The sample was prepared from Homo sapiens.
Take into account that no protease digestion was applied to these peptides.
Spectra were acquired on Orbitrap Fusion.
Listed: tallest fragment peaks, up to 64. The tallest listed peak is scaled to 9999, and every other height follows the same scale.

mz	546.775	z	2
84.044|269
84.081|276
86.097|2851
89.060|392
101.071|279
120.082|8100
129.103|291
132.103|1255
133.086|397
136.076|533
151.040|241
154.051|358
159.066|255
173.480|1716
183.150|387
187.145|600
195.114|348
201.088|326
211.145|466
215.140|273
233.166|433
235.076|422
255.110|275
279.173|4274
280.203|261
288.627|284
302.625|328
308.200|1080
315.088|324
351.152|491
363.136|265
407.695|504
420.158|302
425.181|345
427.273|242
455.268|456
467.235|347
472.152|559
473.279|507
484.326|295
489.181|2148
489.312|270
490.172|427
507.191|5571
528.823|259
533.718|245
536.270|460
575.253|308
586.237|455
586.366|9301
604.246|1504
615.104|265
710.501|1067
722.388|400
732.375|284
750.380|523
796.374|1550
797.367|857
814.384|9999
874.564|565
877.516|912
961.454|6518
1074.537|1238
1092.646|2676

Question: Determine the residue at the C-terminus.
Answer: Leucine or isoleucine, written L/I.

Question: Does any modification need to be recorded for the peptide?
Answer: Yes, it is modified: oxidation on M2.

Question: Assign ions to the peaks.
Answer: 84.044 imm(Q-NH3) | 86.097 imm(L/I) | 101.071 imm(Q) | 120.082 imm(F) | 132.103 y1 | 183.150 internal-PL-CO | 195.114 internal-PP | 211.145 internal-PL | 235.076 b2 | 279.173 y2 | 308.200 internal-PPL | 363.136 b3 | 420.158 b4 | 455.268 internal-PPLF | 489.181 b5-H2O | 489.312 y4 | 507.191 b5 | 586.237 b6-H2O | 586.366 y5 | 604.246 b6 | 750.380 b8-CH4SO | 796.374 b8-H2O | 814.384 b8 | 961.454 b9

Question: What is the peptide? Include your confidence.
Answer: SM(ox)QGSPPLFL (prob. 0.99)